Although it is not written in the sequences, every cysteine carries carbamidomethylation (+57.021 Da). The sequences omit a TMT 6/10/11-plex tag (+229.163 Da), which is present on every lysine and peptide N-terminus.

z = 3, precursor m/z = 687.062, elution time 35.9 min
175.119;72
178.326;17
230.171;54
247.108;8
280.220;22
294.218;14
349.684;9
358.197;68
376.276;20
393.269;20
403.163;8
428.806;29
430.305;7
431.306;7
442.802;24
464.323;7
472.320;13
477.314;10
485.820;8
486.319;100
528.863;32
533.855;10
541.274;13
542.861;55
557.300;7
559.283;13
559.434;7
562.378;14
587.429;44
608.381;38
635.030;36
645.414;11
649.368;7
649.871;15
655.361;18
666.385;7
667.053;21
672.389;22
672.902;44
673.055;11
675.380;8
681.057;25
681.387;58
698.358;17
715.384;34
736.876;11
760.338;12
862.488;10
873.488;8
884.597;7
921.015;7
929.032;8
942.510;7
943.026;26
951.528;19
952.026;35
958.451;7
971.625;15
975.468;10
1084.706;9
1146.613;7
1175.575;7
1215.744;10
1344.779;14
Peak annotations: 175.119 y1+ +R, 715.384 y6+, 358.197 y6++, 975.468 y8+ +ME, 1175.575 y10+ +SI, 736.876 y13++ +PTV, 587.429 b1+ +K, 294.218 b1++, 393.269 b3++ +PT, 884.597 b4+ +V, 442.802 b4++, 971.625 b5+ +S, 486.319 b5++, 1084.706 b6+ +I, 542.861 b6++, 1215.744 b7+ +M, 608.381 b7++, 672.902 b8++ +E, 698.358 y6-NH3+, 349.684 y6-NH3++, 958.451 y8-NH3+, 477.314 b5-H2O++, 533.855 b6-H2O++, 559.434 a1+, 681.057 precursor-H2O+++, 681.387 precursor-NH3+++, 541.274 int(PGETR), 230.171 tag ion
Interpretation: KPTVSIMEPGETRR
P(correct): 99%
Modified residues: only the fixed ones; Chemical formula: C83[13C]8H157N23[15N]2O26S; Monoisotopic mass: 2058.1661 Da; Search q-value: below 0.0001; Protein match: Tripartite motif-containing protein 29 (TRIM29, Q14134)

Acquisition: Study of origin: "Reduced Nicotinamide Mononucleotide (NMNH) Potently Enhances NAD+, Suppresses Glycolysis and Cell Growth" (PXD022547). This sample is of Homo sapiens origin. Conditions of this sample: material: cultured cells. Proteins were subjected to digestion with trypsin. Instrument: Orbitrap Fusion Lumos (fragmentation by HCD).